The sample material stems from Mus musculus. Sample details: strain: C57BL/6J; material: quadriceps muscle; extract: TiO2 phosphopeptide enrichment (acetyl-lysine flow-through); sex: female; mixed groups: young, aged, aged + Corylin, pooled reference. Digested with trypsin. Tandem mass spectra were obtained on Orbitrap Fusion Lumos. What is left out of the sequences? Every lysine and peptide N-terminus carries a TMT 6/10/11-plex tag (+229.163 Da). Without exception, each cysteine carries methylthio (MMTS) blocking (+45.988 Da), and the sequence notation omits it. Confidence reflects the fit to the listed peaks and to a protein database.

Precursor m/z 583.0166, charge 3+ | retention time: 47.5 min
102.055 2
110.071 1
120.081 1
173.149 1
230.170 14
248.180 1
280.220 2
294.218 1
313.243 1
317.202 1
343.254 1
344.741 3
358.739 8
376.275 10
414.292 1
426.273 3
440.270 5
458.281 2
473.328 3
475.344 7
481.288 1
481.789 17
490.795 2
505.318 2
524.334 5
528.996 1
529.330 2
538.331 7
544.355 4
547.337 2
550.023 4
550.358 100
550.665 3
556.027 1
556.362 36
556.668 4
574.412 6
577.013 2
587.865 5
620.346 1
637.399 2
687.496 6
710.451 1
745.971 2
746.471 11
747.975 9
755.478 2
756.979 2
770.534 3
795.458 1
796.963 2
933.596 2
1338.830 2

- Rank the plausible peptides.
  KEYT(ph)IVVK
Match confidence: confident
Competing matches: none

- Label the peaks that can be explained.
  imm. E	102.06
tag ion	230.17
b1 2+	294.22
b2 2+	358.74
y1	376.28
b3 2+	440.27
y2	475.34
b4-H3PO4 2+	481.79
b5-H3PO4 2+	538.33
precursor-H3PO4 3+	550.36
y3	574.41
precursor-H2O 3+	577.01
b6-H3PO4 2+	587.87
b7-H3PO4 2+	637.40
y4	687.50
y5-H3PO4	770.53
y6-H3PO4	933.60